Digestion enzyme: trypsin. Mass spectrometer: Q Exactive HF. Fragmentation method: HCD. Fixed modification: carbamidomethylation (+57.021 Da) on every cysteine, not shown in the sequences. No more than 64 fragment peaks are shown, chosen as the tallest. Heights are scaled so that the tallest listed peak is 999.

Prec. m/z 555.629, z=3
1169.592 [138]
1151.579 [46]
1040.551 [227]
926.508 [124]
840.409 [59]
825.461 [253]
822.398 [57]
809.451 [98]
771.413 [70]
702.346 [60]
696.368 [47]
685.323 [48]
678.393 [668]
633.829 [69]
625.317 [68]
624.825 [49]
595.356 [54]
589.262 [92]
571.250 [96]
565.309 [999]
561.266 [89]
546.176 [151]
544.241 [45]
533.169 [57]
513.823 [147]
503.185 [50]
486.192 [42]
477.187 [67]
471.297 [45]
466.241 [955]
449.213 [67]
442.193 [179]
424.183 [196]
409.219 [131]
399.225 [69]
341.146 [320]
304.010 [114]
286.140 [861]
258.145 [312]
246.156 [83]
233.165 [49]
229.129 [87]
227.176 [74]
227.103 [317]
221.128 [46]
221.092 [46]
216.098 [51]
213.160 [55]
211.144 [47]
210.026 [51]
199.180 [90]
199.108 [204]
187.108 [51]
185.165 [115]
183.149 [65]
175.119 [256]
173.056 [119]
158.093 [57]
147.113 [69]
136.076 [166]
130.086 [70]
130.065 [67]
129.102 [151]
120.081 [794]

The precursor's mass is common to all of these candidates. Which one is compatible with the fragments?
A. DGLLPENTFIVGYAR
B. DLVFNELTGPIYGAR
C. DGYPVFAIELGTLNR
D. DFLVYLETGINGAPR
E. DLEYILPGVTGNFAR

A, sequence DGLLPENTFIVGYAR.

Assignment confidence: very strong
Annotation: y1 (175.119), y2 (246.156), y3 (409.219), y4 (466.241), y5 (565.309), y6 (678.393), y7 (825.461), y8 (926.508), y9 (1040.551), y10 (1169.592), y11^2+ (633.829), b2 (173.056), b3 (286.140), b4 (399.225), b6 (625.317), b8 (840.409), y1-NH3 (158.093), y2-NH3 (229.129), y4-NH3 (449.213), y10-H2O (1151.579), y11-H2O^2+ (624.825), b8-H2O (822.398), a3 (258.145), LP-CO internal (183.149), IV-CO internal (185.165), PE-CO internal (199.108), LL-CO internal (199.180), LP internal (211.144), IV internal (213.160), NT internal (216.098), GY internal (221.092), PE internal (227.103), LL internal (227.176), PEN internal (341.146), PENT internal (442.193), PENTF internal (589.262), PENTFI internal (702.346), immonium F (120.081), immonium Y (136.076)